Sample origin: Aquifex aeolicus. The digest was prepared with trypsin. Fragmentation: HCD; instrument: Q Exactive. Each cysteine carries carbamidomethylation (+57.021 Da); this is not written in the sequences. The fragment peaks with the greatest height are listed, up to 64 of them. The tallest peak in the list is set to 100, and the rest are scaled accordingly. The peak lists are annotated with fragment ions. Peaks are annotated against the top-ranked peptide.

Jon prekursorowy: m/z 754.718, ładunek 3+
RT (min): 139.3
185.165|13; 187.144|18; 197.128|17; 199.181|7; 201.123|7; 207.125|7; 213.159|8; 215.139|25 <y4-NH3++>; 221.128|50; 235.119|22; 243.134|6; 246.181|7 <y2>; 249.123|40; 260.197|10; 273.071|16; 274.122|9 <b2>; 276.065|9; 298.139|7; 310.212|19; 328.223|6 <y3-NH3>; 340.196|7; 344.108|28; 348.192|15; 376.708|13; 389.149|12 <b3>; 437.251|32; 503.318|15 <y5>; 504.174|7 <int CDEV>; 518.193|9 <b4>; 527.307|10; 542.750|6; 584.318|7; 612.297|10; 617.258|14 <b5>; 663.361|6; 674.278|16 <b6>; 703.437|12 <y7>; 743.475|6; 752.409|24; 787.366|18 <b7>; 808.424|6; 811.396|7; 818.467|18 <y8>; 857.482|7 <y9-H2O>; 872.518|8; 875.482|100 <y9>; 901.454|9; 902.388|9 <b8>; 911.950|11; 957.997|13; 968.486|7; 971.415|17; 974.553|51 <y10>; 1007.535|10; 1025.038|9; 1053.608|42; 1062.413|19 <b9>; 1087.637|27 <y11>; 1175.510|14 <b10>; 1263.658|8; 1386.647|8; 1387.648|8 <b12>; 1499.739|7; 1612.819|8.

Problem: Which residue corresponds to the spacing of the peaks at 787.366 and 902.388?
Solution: The peaks are 115.022 apart, matching aspartate (D) with residue mass 115.027.

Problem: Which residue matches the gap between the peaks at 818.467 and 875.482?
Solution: The peaks are 57.015 apart, matching glycine (G) with residue mass 57.021.

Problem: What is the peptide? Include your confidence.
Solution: LCDEVGIDCILVGDSLGTVVK, probability 99%

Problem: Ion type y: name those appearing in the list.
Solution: y2, y5, y7, y8, y9, y10 and y11.

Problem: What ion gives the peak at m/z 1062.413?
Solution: The annotation at m/z 1062.413 is b9, which stands for the first 9 residues (LCDEVGIDC), charge 1+.